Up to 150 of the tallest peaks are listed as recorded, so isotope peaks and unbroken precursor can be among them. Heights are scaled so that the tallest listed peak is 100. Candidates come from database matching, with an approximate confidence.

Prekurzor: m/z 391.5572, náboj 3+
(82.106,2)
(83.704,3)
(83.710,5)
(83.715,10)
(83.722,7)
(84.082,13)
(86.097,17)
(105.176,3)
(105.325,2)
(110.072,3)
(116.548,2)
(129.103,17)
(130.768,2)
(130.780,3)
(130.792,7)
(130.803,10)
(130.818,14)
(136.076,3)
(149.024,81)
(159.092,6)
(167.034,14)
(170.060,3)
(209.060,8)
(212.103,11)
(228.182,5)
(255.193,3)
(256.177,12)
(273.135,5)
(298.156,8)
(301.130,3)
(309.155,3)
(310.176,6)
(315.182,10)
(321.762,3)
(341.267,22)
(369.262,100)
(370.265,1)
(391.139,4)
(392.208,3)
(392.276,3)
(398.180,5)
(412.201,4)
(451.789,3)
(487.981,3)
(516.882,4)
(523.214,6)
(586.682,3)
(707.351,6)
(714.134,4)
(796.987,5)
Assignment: RVLPPNWKY [good]
PTMs: none | Precursor mass error: -0.4 ppm | Intensity explained: 42% | Cleavages seen: 4 of 8 | Protein match: Small ribosomal subunit protein uS15 (RPS13, P62277) | Protein positions: 133-141 | Organism: Homo sapiens | Precursor neutral mass: 1171.650 Da
Peak assignments: 84.082 immonium K-17, 86.097 immonium L/I, 136.076 immonium Y, 159.092 immonium W, 228.182 a2, 256.177 b2, 309.155 PPN internal, 310.176 y2, 341.267 a3, 369.262 b3, 370.265 b3 13C, 398.180 PNW internal, 707.351 y5

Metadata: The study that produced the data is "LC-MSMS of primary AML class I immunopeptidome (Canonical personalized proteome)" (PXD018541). The biological source of the sample is Homo sapiens. Conditions of this sample: material: leukemic blasts; clinical group: acute myeloid leukemia; extract: MHC class I peptides. Take into account that no protease digestion was applied to these peptides. Data acquired on Q Exactive HF.